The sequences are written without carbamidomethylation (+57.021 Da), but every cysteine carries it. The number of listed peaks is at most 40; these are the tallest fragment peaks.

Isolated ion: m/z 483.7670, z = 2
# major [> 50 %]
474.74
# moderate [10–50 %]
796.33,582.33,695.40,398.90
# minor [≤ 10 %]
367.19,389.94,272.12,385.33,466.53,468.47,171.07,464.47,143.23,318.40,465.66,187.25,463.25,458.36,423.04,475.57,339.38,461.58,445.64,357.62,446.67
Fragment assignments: a2 at 143.23 | b2 at 171.07 | b3 at 272.12 | b4-18 at 367.19 | b4 at 385.33 | y7-18^2+ at 389.94 | y7^2+ at 398.90 | b5-18 at 468.47 | parent-18^2+ at 474.74 | y5 at 582.33 | y6 at 695.40 | y7 at 796.33
Rank 1: GITITYNGK (very strong, 99%)
Molecular formula: C43H71N11O14; Theoretical neutral mass: 965.5182 Da; Bond coverage: 3 of 8; Measured neutral mass: 965.519 Da

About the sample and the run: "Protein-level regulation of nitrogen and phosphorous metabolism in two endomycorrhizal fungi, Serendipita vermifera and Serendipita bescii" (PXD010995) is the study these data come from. Sample from Serendipita vermifera MAFF 305830. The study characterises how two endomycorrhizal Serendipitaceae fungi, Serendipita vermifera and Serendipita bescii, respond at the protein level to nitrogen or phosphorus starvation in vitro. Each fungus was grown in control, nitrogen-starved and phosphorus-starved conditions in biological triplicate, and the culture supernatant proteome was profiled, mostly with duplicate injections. Conditions of this sample: method: 2D LC-MS/MS, LTQ Orbitrap. The proteins underwent trypsin digestion. Fragments were measured at unit resolution, so match them within 0.5 m/z.